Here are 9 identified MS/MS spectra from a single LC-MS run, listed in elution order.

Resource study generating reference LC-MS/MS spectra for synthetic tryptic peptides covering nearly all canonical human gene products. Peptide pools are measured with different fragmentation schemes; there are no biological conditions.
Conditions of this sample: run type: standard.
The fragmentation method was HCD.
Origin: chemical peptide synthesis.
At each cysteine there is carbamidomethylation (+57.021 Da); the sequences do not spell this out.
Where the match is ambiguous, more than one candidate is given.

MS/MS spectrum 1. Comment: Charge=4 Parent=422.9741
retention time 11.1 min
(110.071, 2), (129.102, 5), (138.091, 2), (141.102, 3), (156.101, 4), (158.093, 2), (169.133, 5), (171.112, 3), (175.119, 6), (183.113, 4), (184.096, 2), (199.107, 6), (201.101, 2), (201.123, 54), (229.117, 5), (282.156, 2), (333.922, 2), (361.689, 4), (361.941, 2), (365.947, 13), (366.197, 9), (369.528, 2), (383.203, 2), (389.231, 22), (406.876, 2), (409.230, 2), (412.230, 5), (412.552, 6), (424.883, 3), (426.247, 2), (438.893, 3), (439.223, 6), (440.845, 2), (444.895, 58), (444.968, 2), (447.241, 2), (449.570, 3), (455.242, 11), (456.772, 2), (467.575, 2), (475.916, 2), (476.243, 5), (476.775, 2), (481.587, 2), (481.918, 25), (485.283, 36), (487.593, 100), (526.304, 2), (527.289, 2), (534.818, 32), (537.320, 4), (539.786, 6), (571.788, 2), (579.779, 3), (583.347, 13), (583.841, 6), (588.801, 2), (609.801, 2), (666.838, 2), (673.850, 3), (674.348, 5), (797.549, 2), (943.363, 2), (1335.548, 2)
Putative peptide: DLPERPQCRPHRK (90%)
Modifications: only the fixed ones | Intensity explained: 42%
Annotation:
(110.071, 2) immonium H, (129.102, 5) y1-H2O, (138.091, 2) unknown, (141.102, 3) unknown, (156.101, 4) unknown, (158.093, 2) unknown, (169.133, 5) unknown, (171.112, 3) unknown, (175.119, 6) unknown, (183.113, 4) unknown, (184.096, 2) unknown, (199.107, 6) unknown, (201.101, 2) unknown, (201.123, 54) a2, (229.117, 5) b2, (282.156, 2) unknown, (333.922, 2) unknown, (361.689, 4) unknown, (361.941, 2) unknown, (365.947, 13) y11(4+), (366.197, 9) y11(4+)+i, (369.528, 2) unknown, (383.203, 2) int PER, (389.231, 22) unknown, (406.876, 2) unknown, (409.230, 2) unknown, (412.230, 5) y9(3+), (412.552, 6) unknown, (424.883, 3) unknown, (426.247, 2) unknown, (438.893, 3) unknown, (439.223, 6) unknown, (440.845, 2) unknown, (444.895, 58) unknown, (444.968, 2) unknown, (447.241, 2) unknown, (449.570, 3) unknown, (455.242, 11) y10(3+), (456.772, 2) unknown, (467.575, 2) unknown, (475.916, 2) unknown, (476.243, 5) unknown, (476.775, 2) unknown, (481.587, 2) unknown, (481.918, 25) unknown, (485.283, 36) unknown, (487.593, 100) y11(3+), (526.304, 2) unknown, (527.289, 2) unknown, (534.818, 32) unknown, (537.320, 4) y4, (539.786, 6) y8(2+), (571.788, 2) unknown, (579.779, 3) unknown, (583.347, 13) unknown, (583.841, 6) unknown, (588.801, 2) unknown, (609.801, 2) unknown, (666.838, 2) unknown, (673.850, 3) y10-NH3(2+), (674.348, 5) y10-NH3(2+)+i, (797.549, 2) unknown, (943.363, 2) unknown, (1335.548, 2) unknown

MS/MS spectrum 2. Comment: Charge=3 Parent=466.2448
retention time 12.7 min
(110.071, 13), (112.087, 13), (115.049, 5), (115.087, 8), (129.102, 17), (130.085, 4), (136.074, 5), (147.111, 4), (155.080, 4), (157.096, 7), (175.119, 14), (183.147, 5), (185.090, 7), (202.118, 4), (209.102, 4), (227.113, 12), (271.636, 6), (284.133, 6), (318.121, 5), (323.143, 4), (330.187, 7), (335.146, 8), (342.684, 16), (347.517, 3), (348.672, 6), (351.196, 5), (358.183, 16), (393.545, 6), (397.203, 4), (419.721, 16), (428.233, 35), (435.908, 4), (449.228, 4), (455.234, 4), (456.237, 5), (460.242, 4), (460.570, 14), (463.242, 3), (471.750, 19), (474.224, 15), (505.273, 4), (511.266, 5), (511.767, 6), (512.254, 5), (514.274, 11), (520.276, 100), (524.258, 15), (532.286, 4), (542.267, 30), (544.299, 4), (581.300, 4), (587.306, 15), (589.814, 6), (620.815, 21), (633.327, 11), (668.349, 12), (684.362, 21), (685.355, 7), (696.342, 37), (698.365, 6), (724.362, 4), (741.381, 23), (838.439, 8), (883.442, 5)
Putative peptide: GGSRPSPGPIRCR (99%)
Modifications: only the fixed ones | Intensity explained: 76%
Annotation:
(110.071, 13) unknown, (112.087, 13) immonium R-NH3, (115.049, 5) b2, (115.087, 8) unknown, (129.102, 17) unknown, (130.085, 4) unknown, (136.074, 5) unknown, (147.111, 4) unknown, (155.080, 4) int PG, (157.096, 7) int PS-CO, (175.119, 14) y1, (183.147, 5) unknown, (185.090, 7) int PS, (202.118, 4) unknown, (209.102, 4) unknown, (227.113, 12) unknown, (271.636, 6) b6(2+), (284.133, 6) unknown, (318.121, 5) y2-NH3, (323.143, 4) unknown, (330.187, 7) a4, (335.146, 8) y2, (342.684, 16) y5-NH3(2+), (347.517, 3) unknown, (348.672, 6) b8(2+), (351.196, 5) y5(2+), (358.183, 16) b4, (393.545, 6) unknown, (397.203, 4) b9(2+), (419.721, 16) y7-NH3(2+), (428.233, 35) y7(2+), (435.908, 4) unknown, (449.228, 4) unknown, (455.234, 4) b5, (456.237, 5) unknown, (460.242, 4) precursor-H2O(3+), (460.570, 14) precursor-NH3(3+), (463.242, 3) y8-NH3(2+), (471.750, 19) y8(2+), (474.224, 15) y3-NH3, (505.273, 4) unknown, (511.266, 5) y9-H2O(2+), (511.767, 6) y9-NH3(2+), (512.254, 5) unknown, (514.274, 11) a6, (520.276, 100) y9(2+), (524.258, 15) b6-H2O, (532.286, 4) unknown, (542.267, 30) b6, (544.299, 4) unknown, (581.300, 4) unknown, (587.306, 15) y4-NH3, (589.814, 6) y10-NH3(2+), (620.815, 21) unknown, (633.327, 11) y11-NH3(2+), (668.349, 12) a8, (684.362, 21) y5-NH3, (685.355, 7) unknown, (696.342, 37) b8, (698.365, 6) unknown, (724.362, 4) unknown, (741.381, 23) y6-NH3, (838.439, 8) y7-NH3, (883.442, 5) unknown

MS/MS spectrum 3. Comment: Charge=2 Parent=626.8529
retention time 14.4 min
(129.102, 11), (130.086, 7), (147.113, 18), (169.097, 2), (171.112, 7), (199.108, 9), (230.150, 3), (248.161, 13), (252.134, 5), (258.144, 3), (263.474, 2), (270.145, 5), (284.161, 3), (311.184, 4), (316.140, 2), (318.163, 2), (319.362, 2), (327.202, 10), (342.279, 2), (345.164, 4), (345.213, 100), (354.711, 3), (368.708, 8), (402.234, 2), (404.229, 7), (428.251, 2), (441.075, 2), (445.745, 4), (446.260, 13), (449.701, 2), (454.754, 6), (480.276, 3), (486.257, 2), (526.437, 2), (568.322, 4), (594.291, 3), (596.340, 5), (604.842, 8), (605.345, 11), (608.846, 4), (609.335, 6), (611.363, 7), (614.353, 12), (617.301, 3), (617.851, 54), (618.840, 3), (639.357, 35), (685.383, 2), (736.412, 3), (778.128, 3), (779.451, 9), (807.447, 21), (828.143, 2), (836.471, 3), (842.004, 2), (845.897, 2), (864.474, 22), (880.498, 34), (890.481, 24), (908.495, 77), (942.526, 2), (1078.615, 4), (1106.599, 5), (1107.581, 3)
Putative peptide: GPRGTVAPATPTK (99%)
Modifications: none | Intensity explained: 82%
Annotation:
(129.102, 11) y1-H2O, (130.086, 7) y1-NH3, (147.113, 18) y1, (169.097, 2) int AP, (171.112, 7) int VA, (199.108, 9) int TP, (230.150, 3) y2-H2O, (248.161, 13) y2, (252.134, 5) int PAT-H2O, (258.144, 3) int GTV, (263.474, 2) unknown, (270.145, 5) int PAT, (284.161, 3) unknown, (311.184, 4) b3, (316.140, 2) unknown, (318.163, 2) unknown, (319.362, 2) unknown, (327.202, 10) y3-H2O, (342.279, 2) unknown, (345.164, 4) unknown, (345.213, 100) y3, (354.711, 3) unknown, (368.708, 8) b8(2+), (402.234, 2) unknown, (404.229, 7) b9(2+), (428.251, 2) y4-H2O, (441.075, 2) unknown, (445.745, 4) b10-H2O(2+), (446.260, 13) y4, (449.701, 2) unknown, (454.754, 6) b10(2+), (480.276, 3) unknown, (486.257, 2) unknown, (526.437, 2) unknown, (568.322, 4) b6, (594.291, 3) unknown, (596.340, 5) y6-H2O, (604.842, 8) unknown, (605.345, 11) unknown, (608.846, 4) unknown, (609.335, 6) unknown, (611.363, 7) a7, (614.353, 12) y6, (617.301, 3) unknown, (617.851, 54) precursor-H2O(2+), (618.840, 3) unknown, (639.357, 35) b7, (685.383, 2) y7, (736.412, 3) b8, (778.128, 3) unknown, (779.451, 9) a9, (807.447, 21) b9, (828.143, 2) unknown, (836.471, 3) unknown, (842.004, 2) unknown, (845.897, 2) unknown, (864.474, 22) unknown, (880.498, 34) a10, (890.481, 24) b10-H2O, (908.495, 77) b10, (942.526, 2) y10, (1078.615, 4) unknown, (1106.599, 5) b12, (1107.581, 3) unknown

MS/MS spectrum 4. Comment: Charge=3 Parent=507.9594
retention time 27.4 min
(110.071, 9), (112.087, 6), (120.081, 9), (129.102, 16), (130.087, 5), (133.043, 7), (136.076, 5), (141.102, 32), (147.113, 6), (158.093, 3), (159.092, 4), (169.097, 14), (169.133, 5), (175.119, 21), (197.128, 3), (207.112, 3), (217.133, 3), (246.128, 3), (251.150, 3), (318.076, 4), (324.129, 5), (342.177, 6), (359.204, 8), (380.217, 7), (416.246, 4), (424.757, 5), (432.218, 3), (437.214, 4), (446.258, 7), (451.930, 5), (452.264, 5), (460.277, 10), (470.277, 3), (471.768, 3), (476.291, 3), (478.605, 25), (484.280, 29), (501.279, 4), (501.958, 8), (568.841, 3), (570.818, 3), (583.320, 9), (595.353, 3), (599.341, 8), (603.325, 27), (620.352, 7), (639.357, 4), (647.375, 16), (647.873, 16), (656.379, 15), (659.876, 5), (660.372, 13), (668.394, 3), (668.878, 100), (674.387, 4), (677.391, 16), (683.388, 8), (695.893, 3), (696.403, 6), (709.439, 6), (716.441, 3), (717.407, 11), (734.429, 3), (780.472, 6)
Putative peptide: APPVRLERPFPSR (99%)
Modifications: none | Intensity explained: 57%
Annotation:
(110.071, 9) unknown, (112.087, 6) immonium R-NH3, (120.081, 9) immonium F, (129.102, 16) unknown, (130.087, 5) unknown, (133.043, 7) unknown, (136.076, 5) unknown, (141.102, 32) a2, (147.113, 6) unknown, (158.093, 3) y1-NH3, (159.092, 4) unknown, (169.097, 14) b2, (169.133, 5) int PV-CO, (175.119, 21) y1, (197.128, 3) int PV, (207.112, 3) unknown, (217.133, 3) unknown, (246.128, 3) unknown, (251.150, 3) unknown, (318.076, 4) unknown, (324.129, 5) unknown, (342.177, 6) y3-NH3, (359.204, 8) y3, (380.217, 7) y6(2+), (416.246, 4) unknown, (424.757, 5) unknown, (432.218, 3) unknown, (437.214, 4) unknown, (446.258, 7) unknown, (451.930, 5) y11(3+), (452.264, 5) y11(3+)+i, (460.277, 10) b8(2+), (470.277, 3) unknown, (471.768, 3) unknown, (476.291, 3) unknown, (478.605, 25) unknown, (484.280, 29) y12(3+), (501.279, 4) y8(2+), (501.958, 8) precursor-H2O(3+), (568.841, 3) unknown, (570.818, 3) y9-NH3(2+), (583.320, 9) unknown, (595.353, 3) int PVRLE, (599.341, 8) unknown, (603.325, 27) y5, (620.352, 7) y10-NH3(2+), (639.357, 4) unknown, (647.375, 16) unknown, (647.873, 16) unknown, (656.379, 15) unknown, (659.876, 5) unknown, (660.372, 13) unknown, (668.394, 3) unknown, (668.878, 100) y11-NH3(2+), (674.387, 4) b12(2+), (677.391, 16) y11(2+), (683.388, 8) unknown, (695.893, 3) unknown, (696.403, 6) unknown, (709.439, 6) unknown, (716.441, 3) unknown, (717.407, 11) y12-NH3(2+), (734.429, 3) unknown, (780.472, 6) unknown

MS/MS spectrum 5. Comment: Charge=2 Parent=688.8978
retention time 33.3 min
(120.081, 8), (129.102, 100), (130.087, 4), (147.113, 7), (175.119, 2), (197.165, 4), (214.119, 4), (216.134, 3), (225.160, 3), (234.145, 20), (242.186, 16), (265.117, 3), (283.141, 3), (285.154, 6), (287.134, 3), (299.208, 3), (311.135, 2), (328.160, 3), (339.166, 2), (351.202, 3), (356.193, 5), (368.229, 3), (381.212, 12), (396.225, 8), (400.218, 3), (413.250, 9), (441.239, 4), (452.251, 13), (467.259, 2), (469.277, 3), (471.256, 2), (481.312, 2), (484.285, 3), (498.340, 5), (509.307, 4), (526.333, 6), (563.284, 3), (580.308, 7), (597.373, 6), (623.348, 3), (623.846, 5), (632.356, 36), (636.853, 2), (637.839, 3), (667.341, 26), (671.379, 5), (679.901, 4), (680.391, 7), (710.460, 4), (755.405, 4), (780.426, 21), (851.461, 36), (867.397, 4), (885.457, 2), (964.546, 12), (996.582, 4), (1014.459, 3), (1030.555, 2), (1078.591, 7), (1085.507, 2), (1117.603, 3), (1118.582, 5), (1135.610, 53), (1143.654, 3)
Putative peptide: LKGNLALSQAFSK (99%)
Modifications: none | Intensity explained: 87%
Annotation:
(120.081, 8) immonium F, (129.102, 100) y1-H2O, (130.087, 4) y1-NH3, (147.113, 7) y1, (175.119, 2) unknown, (197.165, 4) unknown, (214.119, 4) unknown, (216.134, 3) y2-H2O, (225.160, 3) b2-NH3, (234.145, 20) y2, (242.186, 16) b2, (265.117, 3) unknown, (283.141, 3) unknown, (285.154, 6) int GNL, (287.134, 3) int SQA, (299.208, 3) b3, (311.135, 2) unknown, (328.160, 3) unknown, (339.166, 2) unknown, (351.202, 3) unknown, (356.193, 5) int GNLA, (368.229, 3) unknown, (381.212, 12) y3, (396.225, 8) b4-NH3, (400.218, 3) int ALSQ, (413.250, 9) b4, (441.239, 4) unknown, (452.251, 13) y4, (467.259, 2) unknown, (469.277, 3) unknown, (471.256, 2) unknown, (481.312, 2) unknown, (484.285, 3) unknown, (498.340, 5) a5, (509.307, 4) b5-NH3, (526.333, 6) b5, (563.284, 3) y5-NH3, (580.308, 7) y5, (597.373, 6) b6, (623.348, 3) y12-H2O(2+), (623.846, 5) y12-NH3(2+), (632.356, 36) y12(2+), (636.853, 2) unknown, (637.839, 3) unknown, (667.341, 26) y6, (671.379, 5) unknown, (679.901, 4) unknown, (680.391, 7) precursor-NH3(2+), (710.460, 4) b7, (755.405, 4) unknown, (780.426, 21) y7, (851.461, 36) y8, (867.397, 4) unknown, (885.457, 2) unknown, (964.546, 12) y9, (996.582, 4) b10, (1014.459, 3) unknown, (1030.555, 2) unknown, (1078.591, 7) y10, (1085.507, 2) unknown, (1117.603, 3) y11-H2O, (1118.582, 5) y11-NH3, (1135.610, 53) y11, (1143.654, 3) b11

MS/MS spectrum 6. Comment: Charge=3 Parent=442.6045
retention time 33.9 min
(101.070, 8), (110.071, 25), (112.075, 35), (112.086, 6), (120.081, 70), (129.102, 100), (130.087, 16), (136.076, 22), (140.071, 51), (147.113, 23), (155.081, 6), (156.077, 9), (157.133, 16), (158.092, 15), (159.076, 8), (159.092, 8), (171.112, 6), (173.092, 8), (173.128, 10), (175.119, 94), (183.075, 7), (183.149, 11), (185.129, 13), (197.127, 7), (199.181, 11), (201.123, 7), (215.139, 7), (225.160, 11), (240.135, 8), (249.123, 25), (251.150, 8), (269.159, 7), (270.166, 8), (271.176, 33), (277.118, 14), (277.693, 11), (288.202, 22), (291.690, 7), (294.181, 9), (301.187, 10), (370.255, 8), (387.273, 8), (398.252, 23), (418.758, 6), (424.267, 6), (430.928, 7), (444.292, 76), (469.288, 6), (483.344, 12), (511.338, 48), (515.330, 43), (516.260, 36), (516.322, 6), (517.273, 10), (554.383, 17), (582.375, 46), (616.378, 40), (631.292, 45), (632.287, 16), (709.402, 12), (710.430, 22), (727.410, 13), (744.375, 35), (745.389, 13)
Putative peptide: GRIALAQTAGVLR (99%)
Modifications: none | Intensity explained: 40%
Annotation:
(101.070, 8) immonium Q, (110.071, 25) unknown, (112.075, 35) unknown, (112.086, 6) immonium R-NH3, (120.081, 70) unknown, (129.102, 100) unknown, (130.087, 16) unknown, (136.076, 22) unknown, (140.071, 51) unknown, (147.113, 23) unknown, (155.081, 6) unknown, (156.077, 9) unknown, (157.133, 16) unknown, (158.092, 15) y1-NH3, (159.076, 8) unknown, (159.092, 8) unknown, (171.112, 6) unknown, (173.092, 8) unknown, (173.128, 10) unknown, (175.119, 94) y1, (183.075, 7) unknown, (183.149, 11) unknown, (185.129, 13) unknown, (197.127, 7) unknown, (199.181, 11) unknown, (201.123, 7) unknown, (215.139, 7) unknown, (225.160, 11) unknown, (240.135, 8) unknown, (249.123, 25) unknown, (251.150, 8) unknown, (269.159, 7) unknown, (270.166, 8) unknown, (271.176, 33) y2-NH3, (277.118, 14) unknown, (277.693, 11) unknown, (288.202, 22) y2, (291.690, 7) b6(2+), (294.181, 9) unknown, (301.187, 10) unknown, (370.255, 8) a4, (387.273, 8) y3, (398.252, 23) b4, (418.758, 6) unknown, (424.267, 6) unknown, (430.928, 7) unknown, (444.292, 76) y4, (469.288, 6) unknown, (483.344, 12) a5, (511.338, 48) b5, (515.330, 43) y5, (516.260, 36) unknown, (516.322, 6) unknown, (517.273, 10) unknown, (554.383, 17) unknown, (582.375, 46) b6, (616.378, 40) y6, (631.292, 45) unknown, (632.287, 16) unknown, (709.402, 12) unknown, (710.430, 22) b7, (727.410, 13) y7-NH3, (744.375, 35) unknown, (745.389, 13) unknown

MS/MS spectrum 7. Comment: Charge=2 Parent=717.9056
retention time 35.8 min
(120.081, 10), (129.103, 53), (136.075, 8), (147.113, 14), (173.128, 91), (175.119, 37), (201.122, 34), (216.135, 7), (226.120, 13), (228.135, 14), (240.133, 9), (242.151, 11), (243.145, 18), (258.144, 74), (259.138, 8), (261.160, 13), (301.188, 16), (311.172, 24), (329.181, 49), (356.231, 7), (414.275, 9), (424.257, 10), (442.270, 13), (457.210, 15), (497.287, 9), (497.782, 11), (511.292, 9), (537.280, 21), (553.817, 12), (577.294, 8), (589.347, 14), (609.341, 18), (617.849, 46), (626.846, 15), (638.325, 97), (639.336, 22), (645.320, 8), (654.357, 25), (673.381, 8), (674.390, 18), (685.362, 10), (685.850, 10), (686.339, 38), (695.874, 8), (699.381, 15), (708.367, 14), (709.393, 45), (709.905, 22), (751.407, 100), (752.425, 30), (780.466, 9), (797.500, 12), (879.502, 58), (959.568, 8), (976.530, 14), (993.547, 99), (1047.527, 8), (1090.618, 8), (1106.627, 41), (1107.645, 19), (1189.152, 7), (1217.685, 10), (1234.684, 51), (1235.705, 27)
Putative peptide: SIGALNKITFNTR (99%)
Modifications: none | Intensity explained: 68%
Annotation:
(120.081, 10) immonium F, (129.103, 53) unknown, (136.075, 8) unknown, (147.113, 14) unknown, (173.128, 91) a2, (175.119, 37) y1, (201.122, 34) b2, (216.135, 7) unknown, (226.120, 13) unknown, (228.135, 14) int LN, (240.133, 9) b3-H2O, (242.151, 11) int IGA, (243.145, 18) int NK, (258.144, 74) b3, (259.138, 8) y2-NH3, (261.160, 13) unknown, (301.188, 16) a4, (311.172, 24) b4-H2O, (329.181, 49) b4, (356.231, 7) int LNK, (414.275, 9) unknown, (424.257, 10) b5-H2O, (442.270, 13) b5, (457.210, 15) unknown, (497.287, 9) unknown, (497.782, 11) unknown, (511.292, 9) unknown, (537.280, 21) y4, (553.817, 12) y9(2+), (577.294, 8) unknown, (589.347, 14) unknown, (609.341, 18) y11-NH3(2+), (617.849, 46) y11(2+), (626.846, 15) unknown, (638.325, 97) y5, (639.336, 22) unknown, (645.320, 8) unknown, (654.357, 25) unknown, (673.381, 8) unknown, (674.390, 18) y12(2+), (685.362, 10) unknown, (685.850, 10) unknown, (686.339, 38) unknown, (695.874, 8) unknown, (699.381, 15) unknown, (708.367, 14) unknown, (709.393, 45) precursor-NH3(2+), (709.905, 22) unknown, (751.407, 100) y6, (752.425, 30) unknown, (780.466, 9) b8-NH3, (797.500, 12) unknown, (879.502, 58) y7, (959.568, 8) unknown, (976.530, 14) y8-NH3, (993.547, 99) y8, (1047.527, 8) unknown, (1090.618, 8) unknown, (1106.627, 41) y9, (1107.645, 19) unknown, (1189.152, 7) unknown, (1217.685, 10) unknown, (1234.684, 51) y11, (1235.705, 27) unknown

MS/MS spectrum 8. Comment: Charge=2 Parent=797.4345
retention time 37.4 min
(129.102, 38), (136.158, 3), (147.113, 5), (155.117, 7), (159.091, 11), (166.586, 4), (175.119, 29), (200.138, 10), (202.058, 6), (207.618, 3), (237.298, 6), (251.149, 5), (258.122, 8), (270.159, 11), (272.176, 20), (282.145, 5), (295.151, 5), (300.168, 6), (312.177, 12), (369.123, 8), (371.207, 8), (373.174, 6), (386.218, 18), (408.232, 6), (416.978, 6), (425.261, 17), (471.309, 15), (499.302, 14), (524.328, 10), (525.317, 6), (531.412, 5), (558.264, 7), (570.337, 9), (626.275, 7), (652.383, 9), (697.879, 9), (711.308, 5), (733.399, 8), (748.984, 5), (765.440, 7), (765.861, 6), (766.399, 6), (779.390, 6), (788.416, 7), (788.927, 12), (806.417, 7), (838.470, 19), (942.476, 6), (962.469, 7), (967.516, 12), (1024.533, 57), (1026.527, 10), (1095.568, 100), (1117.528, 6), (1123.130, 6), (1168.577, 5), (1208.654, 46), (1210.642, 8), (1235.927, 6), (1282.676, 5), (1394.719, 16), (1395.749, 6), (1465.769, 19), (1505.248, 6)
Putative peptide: KAWIAGEWQVLHR (99%)
Modifications: none | Intensity explained: 69%
Annotation:
(129.102, 38) unknown, (136.158, 3) unknown, (147.113, 5) unknown, (155.117, 7) unknown, (159.091, 11) immonium W, (166.586, 4) unknown, (175.119, 29) y1, (200.138, 10) b2, (202.058, 6) unknown, (207.618, 3) unknown, (237.298, 6) unknown, (251.149, 5) int LH, (258.122, 8) int AW, (270.159, 11) unknown, (272.176, 20) int WI-CO, (282.145, 5) unknown, (295.151, 5) y2-NH3, (300.168, 6) int WI, (312.177, 12) y2, (369.123, 8) unknown, (371.207, 8) int AWI, (373.174, 6) unknown, (386.218, 18) b3, (408.232, 6) y3-NH3, (416.978, 6) unknown, (425.261, 17) y3, (471.309, 15) a4, (499.302, 14) b4, (524.328, 10) y4, (525.317, 6) unknown, (531.412, 5) unknown, (558.264, 7) unknown, (570.337, 9) b5, (626.275, 7) unknown, (652.383, 9) y5, (697.879, 9) y11(2+), (711.308, 5) unknown, (733.399, 8) y12(2+), (748.984, 5) unknown, (765.440, 7) unknown, (765.861, 6) unknown, (766.399, 6) unknown, (779.390, 6) unknown, (788.416, 7) precursor-H2O(2+), (788.927, 12) precursor-NH3(2+), (806.417, 7) unknown, (838.470, 19) y6, (942.476, 6) b8, (962.469, 7) unknown, (967.516, 12) y7, (1024.533, 57) y8, (1026.527, 10) unknown, (1095.568, 100) y9, (1117.528, 6) unknown, (1123.130, 6) unknown, (1168.577, 5) unknown, (1208.654, 46) y10, (1210.642, 8) unknown, (1235.927, 6) unknown, (1282.676, 5) b11, (1394.719, 16) y11, (1395.749, 6) unknown, (1465.769, 19) y12, (1505.248, 6) unknown

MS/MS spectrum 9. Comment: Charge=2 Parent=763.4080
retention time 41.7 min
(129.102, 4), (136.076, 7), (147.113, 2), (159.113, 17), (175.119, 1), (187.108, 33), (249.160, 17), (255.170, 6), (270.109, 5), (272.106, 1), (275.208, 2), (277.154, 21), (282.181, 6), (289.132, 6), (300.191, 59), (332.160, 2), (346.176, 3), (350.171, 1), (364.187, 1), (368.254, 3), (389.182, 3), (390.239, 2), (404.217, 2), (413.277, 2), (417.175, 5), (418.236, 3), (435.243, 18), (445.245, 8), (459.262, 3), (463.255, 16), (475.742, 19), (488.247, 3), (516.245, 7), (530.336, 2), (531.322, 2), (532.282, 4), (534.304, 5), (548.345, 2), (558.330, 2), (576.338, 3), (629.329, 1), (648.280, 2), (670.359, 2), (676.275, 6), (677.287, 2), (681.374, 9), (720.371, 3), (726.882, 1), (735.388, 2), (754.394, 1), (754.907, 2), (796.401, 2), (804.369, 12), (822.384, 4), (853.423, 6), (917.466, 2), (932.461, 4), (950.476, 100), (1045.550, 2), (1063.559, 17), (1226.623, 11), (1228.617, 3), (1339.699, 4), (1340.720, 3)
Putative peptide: SVLYLPGDFVCKK (99%)
Modifications: only the fixed ones | Intensity explained: 85%
Annotation:
(129.102, 4) y1-H2O, (136.076, 7) immonium Y, (147.113, 2) y1, (159.113, 17) a2, (175.119, 1) unknown, (187.108, 33) b2, (249.160, 17) int LY-CO, (255.170, 6) unknown, (270.109, 5) int PGD, (272.106, 1) unknown, (275.208, 2) y2, (277.154, 21) int LY, (282.181, 6) b3-H2O, (289.132, 6) int CK, (300.191, 59) b3, (332.160, 2) unknown, (346.176, 3) unknown, (350.171, 1) unknown, (364.187, 1) unknown, (368.254, 3) unknown, (389.182, 3) unknown, (390.239, 2) int LYL, (404.217, 2) unknown, (413.277, 2) unknown, (417.175, 5) int PGDF, (418.236, 3) unknown, (435.243, 18) y3, (445.245, 8) b4-H2O, (459.262, 3) unknown, (463.255, 16) b4, (475.742, 19) y8(2+), (488.247, 3) unknown, (516.245, 7) int PGDFV, (530.336, 2) unknown, (531.322, 2) unknown, (532.282, 4) y9(2+), (534.304, 5) y4, (548.345, 2) a5, (558.330, 2) b5-H2O, (576.338, 3) b5, (629.329, 1) unknown, (648.280, 2) unknown, (670.359, 2) y11(2+), (676.275, 6) int PGDFVC, (677.287, 2) unknown, (681.374, 9) y5, (720.371, 3) unknown, (726.882, 1) unknown, (735.388, 2) unknown, (754.394, 1) unknown, (754.907, 2) unknown, (796.401, 2) y6, (804.369, 12) unknown, (822.384, 4) unknown, (853.423, 6) y7, (917.466, 2) unknown, (932.461, 4) y8-H2O, (950.476, 100) y8, (1045.550, 2) y9-H2O, (1063.559, 17) y9, (1226.623, 11) y10, (1228.617, 3) unknown, (1339.699, 4) y11, (1340.720, 3) unknown